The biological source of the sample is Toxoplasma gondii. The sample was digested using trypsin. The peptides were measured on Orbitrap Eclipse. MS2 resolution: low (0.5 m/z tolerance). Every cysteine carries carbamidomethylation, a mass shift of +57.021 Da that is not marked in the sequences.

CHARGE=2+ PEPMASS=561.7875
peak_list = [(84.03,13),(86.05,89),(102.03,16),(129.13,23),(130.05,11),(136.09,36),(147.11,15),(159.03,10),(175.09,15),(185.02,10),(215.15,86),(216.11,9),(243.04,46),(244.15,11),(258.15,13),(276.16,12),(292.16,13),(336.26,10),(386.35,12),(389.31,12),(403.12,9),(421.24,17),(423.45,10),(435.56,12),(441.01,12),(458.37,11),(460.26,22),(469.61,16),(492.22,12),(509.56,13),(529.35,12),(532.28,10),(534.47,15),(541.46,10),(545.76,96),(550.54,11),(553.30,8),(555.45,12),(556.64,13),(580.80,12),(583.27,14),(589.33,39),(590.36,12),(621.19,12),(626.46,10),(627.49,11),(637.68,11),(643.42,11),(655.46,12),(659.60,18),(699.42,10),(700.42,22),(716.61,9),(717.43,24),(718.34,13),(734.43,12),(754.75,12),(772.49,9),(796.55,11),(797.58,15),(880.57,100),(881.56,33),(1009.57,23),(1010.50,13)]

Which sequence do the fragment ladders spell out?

The neutral mass of the precursor (m/z 561.7875, 2+) is 1121.560 Da.

y series, read from the C-terminus, beginning at water plus a proton (19.018):
y1 147.11: +128.09 = K/Q
y2 276.16: +129.05 = E
y3 389.31: +113.15 = L/I
y4 460.26: +70.95 = A
y5 589.33: +129.07 = E
y6 717.43: +128.10 = K/Q
y7 880.57: +163.14 = Y
y8 1009.57: +129.00 = E
MH+ minus the last y ion: 113.00 = L/I

b ions read from the N-terminal end; the starting point is a proton (1.007):
b2 243.04: +242.03 = a gap that may be E + L/I, or K/Q + N (this step gives no order)
b4 534.47: +291.43 = a gap that may be C(+57.02) + M, or K/Q + Y (this step gives no order)
b6 734.43: +199.96 = a gap that may be A + E, or L/I + S, or T + V (this step gives no order)
Mass difference, last b ion to MH+ minus H2O: 370.13 = a stretch that the mass alone does not identify

Peptide matched to the spectrum: LEYQEALEK, computed mass 1121.560 Da. These steps cannot tell L from I or K from Q.

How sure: 0.99
Assigned peaks:
147.11	y(1)
276.16	y(2)
389.31	y(3)
460.26	y(4)
589.33	y(5)
717.43	y(6)
880.57	y(7)
441.01	y(7) 2+
1009.57	y(8)
243.04	b(2)
534.47	b(4)
734.43	b(6)
129.13	y(1)-H2O
258.15	y(2)-H2O
699.42	y(6)-H2O
700.42	y(6)-NH3
215.15	a(2)
136.09	Y immonium
590.36	y(5) iso1
718.34	y(6) iso1
881.56	y(7) iso1
1010.50	y(8) iso1